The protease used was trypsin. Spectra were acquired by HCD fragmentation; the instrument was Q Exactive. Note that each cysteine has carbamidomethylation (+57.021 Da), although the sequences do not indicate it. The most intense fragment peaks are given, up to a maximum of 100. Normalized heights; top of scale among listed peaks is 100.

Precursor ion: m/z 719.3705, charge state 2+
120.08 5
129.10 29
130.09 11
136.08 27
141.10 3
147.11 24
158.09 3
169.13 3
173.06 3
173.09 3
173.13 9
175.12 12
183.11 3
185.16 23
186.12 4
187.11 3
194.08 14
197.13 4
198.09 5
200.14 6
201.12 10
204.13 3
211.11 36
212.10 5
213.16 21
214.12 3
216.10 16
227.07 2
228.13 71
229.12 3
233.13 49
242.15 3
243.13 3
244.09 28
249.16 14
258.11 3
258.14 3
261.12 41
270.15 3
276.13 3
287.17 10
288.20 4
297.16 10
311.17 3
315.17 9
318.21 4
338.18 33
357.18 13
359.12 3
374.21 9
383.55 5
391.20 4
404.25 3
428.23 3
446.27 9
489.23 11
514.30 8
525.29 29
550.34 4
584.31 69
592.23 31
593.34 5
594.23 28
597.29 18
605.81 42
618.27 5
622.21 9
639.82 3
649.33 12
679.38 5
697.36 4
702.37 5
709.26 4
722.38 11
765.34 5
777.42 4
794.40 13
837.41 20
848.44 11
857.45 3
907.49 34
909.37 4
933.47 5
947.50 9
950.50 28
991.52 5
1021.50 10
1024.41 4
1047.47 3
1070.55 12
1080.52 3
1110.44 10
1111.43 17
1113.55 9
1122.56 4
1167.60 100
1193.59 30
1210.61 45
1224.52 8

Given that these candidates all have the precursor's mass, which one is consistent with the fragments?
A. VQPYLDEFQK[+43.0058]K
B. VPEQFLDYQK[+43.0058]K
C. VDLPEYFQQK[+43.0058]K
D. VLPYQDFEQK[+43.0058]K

Answer: A, VQPYLDEFQK[+43.0058]K. Series b and y, matched ions: 11 for A, 4 for B, 3 for C and 6 for D.

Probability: 0.90
Ion assignments: 147.11: y1; 318.21: y2; 446.27: y3; 593.34: y4; 722.38: y5; 837.41: y6; 950.50: y7; 1113.55: y8; 1210.61: y9; 605.81: y9++; 228.13: b2; 129.10: y1-H2O; 130.09: y1-NH3; 933.47: y7-NH3; 1193.59: y9-NH3; 597.29: y9-NH3++; 211.11: b2-NH3; 584.31: b5-NH3; 200.14: a2; 374.21: int(PYL); 489.23: int(PYLD); 618.27: int(PYLDE); 765.34: int(PYLDEF); 120.08: imm. F; 136.08: imm. Y